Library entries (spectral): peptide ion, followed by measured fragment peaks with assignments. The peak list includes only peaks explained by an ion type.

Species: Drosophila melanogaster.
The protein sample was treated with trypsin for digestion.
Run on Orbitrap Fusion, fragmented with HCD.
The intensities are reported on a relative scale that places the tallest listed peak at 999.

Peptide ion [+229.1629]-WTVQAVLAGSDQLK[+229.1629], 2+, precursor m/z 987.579
230.17(999) "tag ion",
376.27(445) "y1",
388.25(166) "a1",
416.25(358) "b1",
489.30(56) "a2",
489.36(172) "y2",
499.29(95) "b2-H2O",
517.30(444) "b2",
588.37(84) "a3",
598.35(79) "b3-H2O",
599.41(38) "y3-H2O",
600.39(132) "y3-NH3",
616.36(299) "b3",
617.42(328) "y3",
716.43(84) "a4",
726.41(31) "b4-H2O",
732.45(55) "y4",
744.42(474) "b4",
787.47(65) "a5",
815.46(562) "b5",
819.48(67) "y5",
876.50(230) "y6",
886.54(72) "a6",
914.53(341) "b6",
947.53(269) "y7",
1027.61(230) "b7",
1060.62(328) "y8",
1098.65(118) "b8",
1159.69(139) "y9",
1230.72(188) "y10",
1341.76(53) "y11-NH3",
1357.73(58) "b11",
1358.78(131) "y11",
1457.85(60) "y12",
1485.79(36) "b12",
1558.90(83) "y13"
ID confidence: 0.99

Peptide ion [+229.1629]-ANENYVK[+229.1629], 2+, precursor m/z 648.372
230.17(999) "tag ion",
273.21(115) "a1",
301.21(90) "b1",
376.28(393) "y1",
387.25(36) "a2",
415.25(88) "b2",
475.34(135) "y2",
516.30(113) "a3",
544.29(110) "b3",
630.34(70) "a4",
638.41(117) "y3",
639.86(49) "prec-NH3++",
658.34(186) "b4",
752.45(60) "y4",
793.40(122) "a5",
821.40(179) "b5",
892.47(43) "a6",
920.47(95) "b6",
995.53(57) "y6"
ID confidence: 0.99

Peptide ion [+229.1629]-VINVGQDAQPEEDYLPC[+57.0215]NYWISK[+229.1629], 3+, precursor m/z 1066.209
136.08(356) "Imm-Y",
159.09(77) "Imm-W",
199.11(267) "internal PE-CO",
227.10(522) "internal PE",
230.10(143) "internal PC[+57.0215]-CO",
230.17(459) "tag ion",
258.09(260) "internal PC[+57.0215]",
301.11(104) "internal GQD",
301.24(86) "a1",
329.24(281) "b1",
356.11(90) "internal EED-H2O",
356.14(357) "internal PEE",
372.13(318) "internal PC[+57.0215]N",
374.12(74) "internal EED",
376.28(257) "y1",
438.14(88) "internal C[+57.0215]NY",
442.32(297) "b2",
463.31(775) "y2",
471.17(850) "internal PEED",
535.20(257) "internal PC[+57.0215]NY",
556.37(612) "b3",
576.39(469) "y3",
627.44(156) "a4",
634.23(163) "internal PEEDY",
655.43(559) "b4",
712.45(277) "b5",
721.28(81) "internal PC[+57.0215]NYW",
762.47(465) "y4",
812.52(80) "a6",
840.51(227) "b6",
925.54(104) "y5",
955.54(592) "b7",
1026.58(415) "b8",
1039.57(146) "y6",
1126.64(252) "a9",
1137.61(90) "b9-NH3",
1154.63(999) "b9",
1199.61(75) "y7",
1296.66(728) "y8"
ID confidence: 0.99